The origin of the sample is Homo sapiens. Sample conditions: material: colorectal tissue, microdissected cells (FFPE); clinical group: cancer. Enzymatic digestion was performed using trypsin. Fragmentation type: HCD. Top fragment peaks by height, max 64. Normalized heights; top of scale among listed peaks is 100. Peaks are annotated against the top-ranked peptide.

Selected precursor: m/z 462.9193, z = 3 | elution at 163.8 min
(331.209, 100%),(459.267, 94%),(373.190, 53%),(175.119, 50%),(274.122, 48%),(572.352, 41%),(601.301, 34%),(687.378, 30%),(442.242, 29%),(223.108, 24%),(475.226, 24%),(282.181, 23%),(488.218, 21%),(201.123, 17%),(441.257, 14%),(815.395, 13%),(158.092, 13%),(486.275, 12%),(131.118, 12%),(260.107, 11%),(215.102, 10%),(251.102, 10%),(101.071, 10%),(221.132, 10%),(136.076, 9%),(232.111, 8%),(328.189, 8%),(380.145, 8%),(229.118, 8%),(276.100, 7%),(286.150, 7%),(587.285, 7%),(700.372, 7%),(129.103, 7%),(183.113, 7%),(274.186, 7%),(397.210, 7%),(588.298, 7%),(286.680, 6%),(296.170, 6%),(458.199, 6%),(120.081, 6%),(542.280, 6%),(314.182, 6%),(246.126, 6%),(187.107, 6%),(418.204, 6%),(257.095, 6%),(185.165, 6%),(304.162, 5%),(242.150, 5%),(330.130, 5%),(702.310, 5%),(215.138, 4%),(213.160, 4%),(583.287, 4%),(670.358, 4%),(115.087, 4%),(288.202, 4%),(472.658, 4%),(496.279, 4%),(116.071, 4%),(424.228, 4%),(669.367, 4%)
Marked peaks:
175.12  y1 +R
274.19  y2 +V
331.21  y3 +G
459.27  y4 +Q
572.35  y5 +L
286.68  y5²⁺
687.38  y6 +D
274.12  b2 +IC[Carbamidomethyl]
373.19  b3 +V
486.28  b4 +L
601.30  b5 +D
700.37  b6 +V
815.40  b7 +D
158.09  y1-NH3
314.18  y3-NH3
441.26  y4-H2O
442.24  y4-NH3
669.37  y6-H2O
670.36  y6-NH3
583.29  b5-H2O
246.13  a2
185.17  internal VL-CO
187.11  internal DV-CO
201.12  internal LD-CO
213.16  internal VL
215.10  internal DV
229.12  internal LD
232.11  internal C[Carbamidomethyl]V-CO
242.15  internal LQ
260.11  internal C[Carbamidomethyl]V
328.19  internal VLD
330.13  internal DVD
488.22  internal C[Carbamidomethyl]VLD
101.07  Q immonium
Candidate sequences:
  IC[Carbamidomethyl]VLDVDLQGVR	99%
Elemental formula: C59H103N17O19S | Theoretical neutral mass: 1385.7337 Da | Error: +1.7 ppm | Intensity explained: 74% | Bonds covered: 10 of 11 | Protein: Guanylate kinase (GUK1, Q16774) | Neutral mass: 1385.736 Da